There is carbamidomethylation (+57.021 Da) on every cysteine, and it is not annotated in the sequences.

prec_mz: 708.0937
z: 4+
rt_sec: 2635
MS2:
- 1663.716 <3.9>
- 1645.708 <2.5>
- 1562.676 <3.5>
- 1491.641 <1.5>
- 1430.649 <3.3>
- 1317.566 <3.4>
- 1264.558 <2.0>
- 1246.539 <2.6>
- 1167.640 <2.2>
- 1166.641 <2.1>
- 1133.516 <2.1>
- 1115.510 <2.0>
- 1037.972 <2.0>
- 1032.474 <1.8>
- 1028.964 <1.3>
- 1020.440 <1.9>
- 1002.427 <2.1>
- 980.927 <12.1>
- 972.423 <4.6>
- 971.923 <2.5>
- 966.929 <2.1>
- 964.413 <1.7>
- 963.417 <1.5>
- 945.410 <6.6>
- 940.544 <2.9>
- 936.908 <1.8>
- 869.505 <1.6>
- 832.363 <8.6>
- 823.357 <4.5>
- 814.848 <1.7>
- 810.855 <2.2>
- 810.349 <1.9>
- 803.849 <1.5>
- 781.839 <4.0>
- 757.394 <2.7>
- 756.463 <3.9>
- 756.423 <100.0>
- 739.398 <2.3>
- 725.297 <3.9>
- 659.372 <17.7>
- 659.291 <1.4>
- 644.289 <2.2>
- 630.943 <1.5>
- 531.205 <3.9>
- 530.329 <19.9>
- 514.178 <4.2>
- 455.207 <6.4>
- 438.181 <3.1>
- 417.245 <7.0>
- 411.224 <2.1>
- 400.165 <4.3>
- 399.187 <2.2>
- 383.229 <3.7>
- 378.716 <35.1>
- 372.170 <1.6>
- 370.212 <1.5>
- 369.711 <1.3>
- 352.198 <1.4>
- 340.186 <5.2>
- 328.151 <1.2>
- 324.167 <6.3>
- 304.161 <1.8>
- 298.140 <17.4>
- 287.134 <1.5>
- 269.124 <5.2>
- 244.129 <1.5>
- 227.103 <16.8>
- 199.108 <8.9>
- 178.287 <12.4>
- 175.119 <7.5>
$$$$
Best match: GPNMMIDEDTHAHLTPEAIPELLER
Confidence: 99%
Mass error: -0.6 ppm
Bonds covered: 15 of 24
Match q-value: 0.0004
From protein: NADH-quinone oxidoreductase subunit E (nuoE, P0AFD1)
Observed mass: 2828.346 Da
Stretches of unproven order: G1-N3, D7-H13, P16-E17
Identified fragments: 175.119 is y1; 199.108 is int. TP; 227.103 is int. PE; 269.124 is b3; 287.134 is y2-NH3; 298.140 is int. PEA; 304.161 is y2; 328.151 is int. TPE; 340.186 is int. IPE; 352.198 is int. HLT; 369.711 is y6-H2O(2+); 372.170 is a4; 378.716 is y6(2+); 399.187 is int. TPEA; 400.165 is b4; 411.224 is int. PEAI; 417.245 is y3; 514.178 is b5-NH3; 530.329 is y4; 531.205 is b5; 644.289 is b6; 659.372 is y5; 725.297 is b13(2+); 739.398 is y6-NH3; 756.423 is y6; 781.839 is b14(2+); 823.357 is b15-H2O(2+); 832.363 is b15(2+); 869.505 is y7; 940.544 is y8; 945.410 is b17(2+); 971.923 is b18-H2O(2+); 972.423 is b18-NH3(2+); 980.927 is b18(2+); 1028.964 is b19-NH3(2+); 1166.641 is y10; 1167.640 is y10 iso1; 1562.676 is b14; 1645.708 is b15-H2O; 1663.716 is b15

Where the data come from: The biological source of the sample is Escherichia coli. Sample details: run type: fraction series; strain: K12; material: affinity pull-down eluate from cell lysate; genotype: SPA-tagged nusG; treatment: anti-FLAG pull-down, bait NusG; extract: sulfo-SDA crosslinked tryptic peptides, peptide size exclusion fraction; fraction: SEC fraction 06. Cleavage enzyme: trypsin. Data acquired on Orbitrap Fusion Lumos.